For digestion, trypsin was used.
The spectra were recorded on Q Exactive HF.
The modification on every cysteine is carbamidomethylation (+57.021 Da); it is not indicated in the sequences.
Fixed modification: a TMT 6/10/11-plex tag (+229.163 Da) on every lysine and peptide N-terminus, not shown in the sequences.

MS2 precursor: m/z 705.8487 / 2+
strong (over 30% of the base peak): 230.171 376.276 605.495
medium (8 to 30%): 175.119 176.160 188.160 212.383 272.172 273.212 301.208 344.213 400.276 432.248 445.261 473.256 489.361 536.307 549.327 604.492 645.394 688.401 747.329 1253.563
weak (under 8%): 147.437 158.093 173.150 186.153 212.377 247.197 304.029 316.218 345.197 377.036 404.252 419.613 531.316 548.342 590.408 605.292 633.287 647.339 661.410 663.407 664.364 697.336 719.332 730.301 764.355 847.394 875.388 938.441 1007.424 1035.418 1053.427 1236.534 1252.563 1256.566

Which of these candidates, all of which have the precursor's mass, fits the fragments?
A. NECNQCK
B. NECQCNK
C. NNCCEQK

NECNQCK, labeled A.

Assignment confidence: 0.99
Peak annotations: whole tag 230.171, a1 316.218, b1 344.213, y1 376.276, a2 445.261, b2 473.256, y2 536.307, a3 605.292, b3 633.287, y3-NH3 647.339, y3 664.364, precursor-NH3^2 697.336, a4 719.332, b4-NH3 730.301, b4 747.329, a5 847.394, b5 875.388, y5 938.441, a6 1007.424, b6 1035.418